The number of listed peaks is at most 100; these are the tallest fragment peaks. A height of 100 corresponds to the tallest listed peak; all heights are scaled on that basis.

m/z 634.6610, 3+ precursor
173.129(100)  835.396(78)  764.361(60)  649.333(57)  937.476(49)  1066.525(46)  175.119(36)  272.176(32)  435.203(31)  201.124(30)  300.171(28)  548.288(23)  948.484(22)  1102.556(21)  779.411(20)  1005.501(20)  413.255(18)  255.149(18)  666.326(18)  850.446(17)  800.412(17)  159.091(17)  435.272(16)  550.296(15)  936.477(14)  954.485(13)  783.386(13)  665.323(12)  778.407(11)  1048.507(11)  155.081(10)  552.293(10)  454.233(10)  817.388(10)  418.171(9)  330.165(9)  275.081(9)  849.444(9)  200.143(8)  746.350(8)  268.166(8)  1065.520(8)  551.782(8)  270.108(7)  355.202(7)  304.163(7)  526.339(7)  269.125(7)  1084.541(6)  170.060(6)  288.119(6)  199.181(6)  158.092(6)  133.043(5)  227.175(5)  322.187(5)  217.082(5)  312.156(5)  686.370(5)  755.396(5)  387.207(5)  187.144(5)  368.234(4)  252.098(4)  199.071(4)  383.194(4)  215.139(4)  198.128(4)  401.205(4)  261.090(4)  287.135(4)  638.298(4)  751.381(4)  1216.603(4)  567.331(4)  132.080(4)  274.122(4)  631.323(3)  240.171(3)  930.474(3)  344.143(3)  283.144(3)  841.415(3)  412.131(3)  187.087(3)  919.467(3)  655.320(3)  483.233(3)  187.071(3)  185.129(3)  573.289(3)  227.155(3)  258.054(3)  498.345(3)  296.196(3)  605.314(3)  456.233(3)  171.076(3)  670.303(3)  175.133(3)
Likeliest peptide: WLLLC(cam)NPGLADTIMER [confident, 99%]
Formula: C84H136N22O24S2
Calculated mass: 1900.9539 Da
Precursor error: +3.8 ppm
Explained intensity: 57%
Bonds covered: 14 of 15
Neutral mass: 1900.961 Da
Annotated peaks: immonium C(cam) (133.043) | int. PG (155.081) | y1-NH3 (158.092) | immonium W (159.091) | y1 (175.119) | int. LA (185.129) | int. AD (187.071) | int. TI-CO (187.144) | int. DT-H2O (199.071) | int. LL-CO (199.181) | int. TI (215.139) | int. DT (217.082) | int. LL (227.175) | int. ME (261.090) | int. PGL (268.166) | int. NPG (269.125) | int. ADT-H2O (270.108) | a2 (272.176) | int. LC(cam) (274.122) | int. C(cam)N (275.081) | y2-NH3 (287.135) | int. ADT (288.119) | b2 (300.171) | y2 (304.163) | int. LLC(cam) (387.207) | int. LADT (401.205) | b3 (413.255) | y3-NH3 (418.171) | y3 (435.203) | a4 (498.345) | b4 (526.339) | y4 (548.288) | y10++ (551.782) | y5-H2O (631.323) | y5 (649.333) | b5 (686.370) | y6-H2O (746.350) | y6 (764.361) | b6-NH3 (783.386) | b6 (800.412) | y7-H2O (817.388) | y7 (835.396) | y15-H2O++ (849.444) | y8-H2O (930.474) | b8-H2O (936.477) | y8 (948.484) | b8 (954.485) | y9 (1005.501) | y10-H2O (1084.541) | y10 (1102.556) | y11 (1216.603)
Likely interfering peptide: SIESALDDLFR (2+, m/z 633.32): b2 (201.124) | y2 (322.187) | b3 (330.165) | y3 (435.272) | y4 (550.296) | y5 (665.323) | y6 (778.407) | y9 (1065.520)

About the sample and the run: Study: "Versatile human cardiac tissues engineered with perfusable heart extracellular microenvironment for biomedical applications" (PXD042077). The analysed material came from Sus scrofa domesticus. Experimental condition: material: decellularized heart extracellular matrix hydrogel. Digestion protease: trypsin. Spectra were acquired by HCD fragmentation; the instrument was Q Exactive HF.